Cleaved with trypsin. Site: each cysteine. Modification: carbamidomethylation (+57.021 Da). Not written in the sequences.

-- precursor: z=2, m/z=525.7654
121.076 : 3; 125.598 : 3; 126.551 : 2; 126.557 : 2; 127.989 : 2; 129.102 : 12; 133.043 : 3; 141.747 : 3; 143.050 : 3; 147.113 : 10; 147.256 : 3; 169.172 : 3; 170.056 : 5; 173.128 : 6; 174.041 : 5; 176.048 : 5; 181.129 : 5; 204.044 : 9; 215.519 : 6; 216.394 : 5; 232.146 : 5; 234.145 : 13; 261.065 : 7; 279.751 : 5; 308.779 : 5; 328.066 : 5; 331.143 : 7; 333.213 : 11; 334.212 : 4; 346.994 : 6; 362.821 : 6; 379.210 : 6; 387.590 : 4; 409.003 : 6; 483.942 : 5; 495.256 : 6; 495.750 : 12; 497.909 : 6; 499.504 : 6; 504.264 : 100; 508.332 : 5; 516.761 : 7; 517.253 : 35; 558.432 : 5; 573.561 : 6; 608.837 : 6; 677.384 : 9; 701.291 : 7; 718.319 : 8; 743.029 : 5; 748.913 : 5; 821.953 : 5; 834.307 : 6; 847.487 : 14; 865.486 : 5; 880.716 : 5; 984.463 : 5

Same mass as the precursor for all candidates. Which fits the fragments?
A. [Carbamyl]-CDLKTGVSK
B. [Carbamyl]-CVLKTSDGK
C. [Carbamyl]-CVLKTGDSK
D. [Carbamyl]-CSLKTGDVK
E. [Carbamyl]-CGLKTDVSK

Option: E; peptide: [Carbamyl]-CGLKTDVSK. Number of matched b and y ions: 6 for A, 3 for B, 4 for C, 3 for D and 8 for E.

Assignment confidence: 0.90
Annotation: 129.10 y1-H2O, 133.04 immonium C(cam), 147.11 y1, 176.05 a1, 204.04 b1, 234.15 y2, 261.07 b2, 333.21 y3, 516.76 precursor-H2O++, 517.25 precursor-NH3++, 677.38 y6, 701.29 b6-NH3, 718.32 b6, 847.49 y8